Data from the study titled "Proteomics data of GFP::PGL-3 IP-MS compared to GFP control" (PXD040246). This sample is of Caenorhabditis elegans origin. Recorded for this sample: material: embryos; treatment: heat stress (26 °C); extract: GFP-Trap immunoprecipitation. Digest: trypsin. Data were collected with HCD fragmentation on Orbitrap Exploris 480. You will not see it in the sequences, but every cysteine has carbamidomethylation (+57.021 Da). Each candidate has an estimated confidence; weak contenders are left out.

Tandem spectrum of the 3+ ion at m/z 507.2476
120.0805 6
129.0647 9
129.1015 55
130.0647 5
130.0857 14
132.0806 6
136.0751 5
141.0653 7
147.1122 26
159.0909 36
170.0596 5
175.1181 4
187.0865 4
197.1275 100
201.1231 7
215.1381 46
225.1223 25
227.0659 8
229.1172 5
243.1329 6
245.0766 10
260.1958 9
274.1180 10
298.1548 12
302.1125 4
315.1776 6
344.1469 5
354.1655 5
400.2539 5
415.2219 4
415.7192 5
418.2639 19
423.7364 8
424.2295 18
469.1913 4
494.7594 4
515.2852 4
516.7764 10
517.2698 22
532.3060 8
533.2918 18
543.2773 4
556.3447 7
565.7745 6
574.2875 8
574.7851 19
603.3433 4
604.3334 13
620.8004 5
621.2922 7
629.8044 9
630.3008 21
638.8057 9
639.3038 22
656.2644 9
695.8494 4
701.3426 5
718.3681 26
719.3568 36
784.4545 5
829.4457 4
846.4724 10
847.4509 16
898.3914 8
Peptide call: ELEDWKDAN[Deamidated]GTIK (confidence 98%)
PTMs: deamidation on N9; Mass error: +0.5 ppm; Explained intensity: 62%; Bonds covered: 11 of 12; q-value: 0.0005
Peak assignments: {"147.1122": "y1", "260.1958": "y2", "418.2639": "y4", "533.2918": "y5", "604.3334": "y6", "719.3568": "y7", "847.4509": "y8", "424.2295": "y8++", "517.2698": "y9++", "574.7851": "y10++", "639.3038": "y11++", "695.8494": "y12++", "243.1329": "b2", "129.1015": "y1-H2O", "130.0857": "y1-NH3", "400.2539": "y4-H2O", "201.1231": "y4-NH3++", "515.2852": "y5-H2O", "701.3426": "y7-H2O", "829.4457": "y8-H2O", "415.2219": "y8-H2O++", "415.7192": "y8-NH3++", "565.7745": "y10-H2O++", "630.3008": "y11-H2O++", "225.1223": "b2-H2O", "354.1655": "b3-H2O", "469.1913": "b4-H2O", "898.3914": "b7-H2O", "215.1381": "a2", "227.0659": "internal ED-H2O", "245.0766": "internal ED", "274.1180": "internal DW-CO", "302.1125": "internal DW", "159.0909": "imm W"}